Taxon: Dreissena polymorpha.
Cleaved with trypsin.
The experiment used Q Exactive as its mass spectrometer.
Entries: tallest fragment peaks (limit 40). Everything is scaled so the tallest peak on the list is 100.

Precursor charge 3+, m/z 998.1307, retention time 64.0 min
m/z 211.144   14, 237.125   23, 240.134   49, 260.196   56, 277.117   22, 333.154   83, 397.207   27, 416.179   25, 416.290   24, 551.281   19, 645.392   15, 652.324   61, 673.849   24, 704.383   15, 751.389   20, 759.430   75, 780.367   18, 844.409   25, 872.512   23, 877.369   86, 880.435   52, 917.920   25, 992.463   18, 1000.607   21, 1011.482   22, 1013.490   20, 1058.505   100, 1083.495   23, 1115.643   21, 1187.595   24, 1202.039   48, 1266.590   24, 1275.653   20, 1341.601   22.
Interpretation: NAFEKGDDPLADEEDAC(+57.02)DKINSAAGVLK
Confidence in the match: 0.90
Close rivals: none close
Modifications: carbamidomethylation on C17
Molecular formula: C125H198N34O49S
Calculated monoisotopic mass: 2991.3768 Da
Precursor error: -2.2 ppm
Share of listed intensity explained: 61%
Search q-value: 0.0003
Protein: SLIT-ROBO Rho GTPase activating protein (DPMN_005058, A0A9D4MPM5)
Organism: Dreissena polymorpha
Neutral mass: 2991.370 Da
Order not shown by the fragments: N1-F3, E4-K5, G6-D8, P9-A11, D12-D15, S22-A24, G25-V26, L27-K28
Peak annotations: 211.144 [int PL] | 260.196 [y2] | 277.117 [int FE] | 333.154 [b3] | 397.207 [int DPLA] | 416.290 [y4] | 645.392 [y7] | 673.849 [y13++] | 759.430 [y8] | 872.512 [y9] | 877.369 [b8] | 917.920 [y17++] | 992.463 [parent-NH3+++] | 1000.607 [y10] | 1058.505 [y20++] | 1115.643 [y11] | 1202.039 [y23++] | 1275.653 [y12]